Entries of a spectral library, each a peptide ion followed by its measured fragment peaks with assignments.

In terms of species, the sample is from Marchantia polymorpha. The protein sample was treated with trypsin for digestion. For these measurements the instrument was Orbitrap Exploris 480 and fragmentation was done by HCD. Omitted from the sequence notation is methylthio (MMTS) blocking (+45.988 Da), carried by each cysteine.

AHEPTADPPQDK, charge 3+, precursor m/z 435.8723
129.102 | 28 (y1-18)
130.086 | 10 (y1-17)
143.081 | 11
146.626 | 10
147.113 | 12 (y1)
161.092 | 7
174.925 | 6
183.149 | 9
185.092 | 9
187.071 | 16 (AD internal)
187.144 | 8
195.087 | 8
209.103 | 48 (b2)
226.118 | 14 (PQ internal)
244.129 | 11 (y4^2+)
245.623 | 19
251.120 | 7
252.804 | 6
262.140 | 17 (y2)
292.655 | 40 (y5^2+)
338.145 | 72 (b3)
341.146 | 21 (PQD internal)
372.185 | 8 (y3-18)
373.173 | 15 (y3-17)
385.172 | 8 (PTAD internal)
390.198 | 8 (y3)
446.225 | 21
456.209 | 15
487.249 | 79 (y4)
518.233 | 33 (b5-18)
536.244 | 16 (b5)
584.303 | 100 (y5)
589.270 | 9 (b6-18)
593.273 | 7
601.147 | 9
607.280 | 9 (b6)
644.359 | 10
722.313 | 9 (b7)
743.433 | 8
1126.295 | 8
Certainty: firm

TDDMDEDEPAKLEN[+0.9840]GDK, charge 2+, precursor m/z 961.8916
129.102 | 29 (y1-18)
130.086 | 10 (y1-17)
147.112 | 21 (y1)
171.076 | 10
189.087 | 10 (a2)
217.081 | 28 (b2)
219.079 | 9 (DM-28 internal)
245.076 | 12 (DE internal)
247.074 | 11 (DM internal)
262.139 | 12 (y2)
297.191 | 28 (PAK internal)
319.160 | 51 (y3)
332.108 | 100 (b3)
362.100 | 15 (DDM internal)
434.187 | 63 (y4)
539.317 | 17 (PAKLE internal)
545.218 | 11 (y5-18)
560.164 | 10 (b5-18)
563.229 | 29 (y5)
578.175 | 21 (b5)
606.169 | 8
654.344 | 18 (PAKLEN[+0.9840] internal)
676.313 | 41 (y6)
783.385 | 10
796.340 | 14 (y14^2+)
804.407 | 19 (y7)
822.243 | 13 (b7)
826.392 | 9
853.854 | 16 (y15^2+)
875.444 | 10 (y8)
954.487 | 17 (y9-18)
972.497 | 89 (y9)
1083.528 | 18 (y10-18)
1101.537 | 23 (y10)
1216.566 | 29 (y11)
1345.608 | 18 (y12)
1360.552 | 9 (b12)
1460.634 | 25 (y13)
1489.594 | 14 (b13)
1604.621 | 12 (b14)
Certainty: firm

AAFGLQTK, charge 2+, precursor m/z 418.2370
120.081 | 100 (imm. F)
129.054 | 4
129.102 | 13 (y1-18)
130.086 | 7 (y1-17)
131.070 | 13
136.076 | 11
143.081 | 26 (b2)
143.118 | 4 (GL-28 internal)
144.080 | 3
147.113 | 11 (y1)
149.081 | 6
171.112 | 3 (GL internal)
175.119 | 7
177.102 | 3 (FG-28 internal)
185.091 | 3
191.118 | 10
205.097 | 6 (FG internal)
212.103 | 3 (QT-18 internal)
229.118 | 4
230.114 | 3 (QT internal)
230.150 | 4 (y2-18)
242.149 | 4 (LQ internal)
248.160 | 15 (y2)
299.171 | 6 (GLQ internal)
318.181 | 5 (FGL internal)
329.192 | 3
331.198 | 7
335.207 | 4
347.200 | 6 (y6^2+)
358.208 | 10 (y3-18)
359.191 | 12 (y3-17)
376.219 | 9 (y3)
446.238 | 4 (FGLQ internal)
489.303 | 9 (y4)
528.312 | 3 (y5-18)
546.324 | 56 (y5)
675.379 | 4 (y6-18)
687.341 | 5
693.392 | 34 (y6)
764.430 | 6 (y7)
Certainty: firm

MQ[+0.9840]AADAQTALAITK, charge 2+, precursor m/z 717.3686
120.081 | 9
129.054 | 10
129.102 | 19 (y1-18)
130.086 | 7 (y1-17)
131.070 | 26
141.102 | 9
147.112 | 20 (y1)
149.081 | 18
169.097 | 18
170.063 | 8
175.119 | 8
185.128 | 8 (AL internal)
187.108 | 15
188.074 | 26
205.107 | 7
233.095 | 70 (a2)
240.134 | 17
248.160 | 28 (y2)
258.108 | 16 (AAD internal)
260.106 | 9
261.090 | 100 (b2)
286.175 | 9 (TAL internal)
332.127 | 59 (b3)
357.213 | 12 (TALA internal)
361.244 | 16 (y3)
369.140 | 7
432.281 | 28 (y4)
545.364 | 14 (y5)
616.399 | 17 (y6)
630.284 | 17
671.333 | 16
708.861 | 8 (prec-17^2+)
742.373 | 8
828.486 | 13 (y8-17)
845.508 | 17 (y8)
916.546 | 27 (y9)
1031.574 | 38 (y10)
1102.612 | 26 (y11)
1173.647 | 35 (y12)
1174.672 | 10
Certainty: good